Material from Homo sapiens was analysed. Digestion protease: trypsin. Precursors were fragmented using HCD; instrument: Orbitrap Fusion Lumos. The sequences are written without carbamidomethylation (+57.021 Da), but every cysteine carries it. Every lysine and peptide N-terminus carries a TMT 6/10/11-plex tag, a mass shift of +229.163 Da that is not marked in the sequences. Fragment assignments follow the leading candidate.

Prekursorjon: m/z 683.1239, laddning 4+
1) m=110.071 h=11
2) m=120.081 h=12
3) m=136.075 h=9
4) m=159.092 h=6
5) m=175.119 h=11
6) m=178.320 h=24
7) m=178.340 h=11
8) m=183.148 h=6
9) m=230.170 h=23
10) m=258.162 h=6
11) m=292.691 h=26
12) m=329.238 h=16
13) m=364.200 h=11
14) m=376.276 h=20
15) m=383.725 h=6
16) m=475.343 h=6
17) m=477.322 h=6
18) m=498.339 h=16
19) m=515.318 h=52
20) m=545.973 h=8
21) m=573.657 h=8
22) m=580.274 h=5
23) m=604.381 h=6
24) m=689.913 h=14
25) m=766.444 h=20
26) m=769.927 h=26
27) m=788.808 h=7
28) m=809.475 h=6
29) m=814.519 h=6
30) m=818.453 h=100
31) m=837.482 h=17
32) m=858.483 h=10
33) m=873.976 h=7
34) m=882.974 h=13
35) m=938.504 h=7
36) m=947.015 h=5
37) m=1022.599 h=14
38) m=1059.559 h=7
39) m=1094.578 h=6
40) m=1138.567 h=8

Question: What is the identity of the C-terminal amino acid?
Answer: Arginine (R)

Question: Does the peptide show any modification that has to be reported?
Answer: No reportable modification.

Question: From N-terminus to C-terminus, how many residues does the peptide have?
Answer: Peptide length = 22 residues.

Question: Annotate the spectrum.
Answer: y1+ +R 175.119, y4+ +PLL 498.339, y9+ 1022.599, y12++ +TVR 689.913, y13++ +C 769.927, y14++ +P 818.453, y14+++ 545.973, y15++ +E 882.974, y19++ 1059.559, b1+ +V 329.238, b2+ +W 515.318, b5+ +PPG 766.444, b6+ +A 837.482, b8+ +QE 1094.578, y15-H2O++ 873.976, internal PPGAQE 580.274, imm. W 159.092, intact tag 230.170

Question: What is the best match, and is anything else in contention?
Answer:
  VWPPGAQEPCTVRPAQVEPLLR - 99%

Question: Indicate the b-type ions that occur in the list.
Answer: b1, b2, b5, b6 and b8.

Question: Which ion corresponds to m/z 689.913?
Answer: Peak m/z 689.913 -> y12++: the last 12 residues (TVRPAQVEPLLR), charge 2+.

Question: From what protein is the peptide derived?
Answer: Nicotinate phosphoribosyltransferase (NAPRT, Q6XQN6), residues 454 to 475.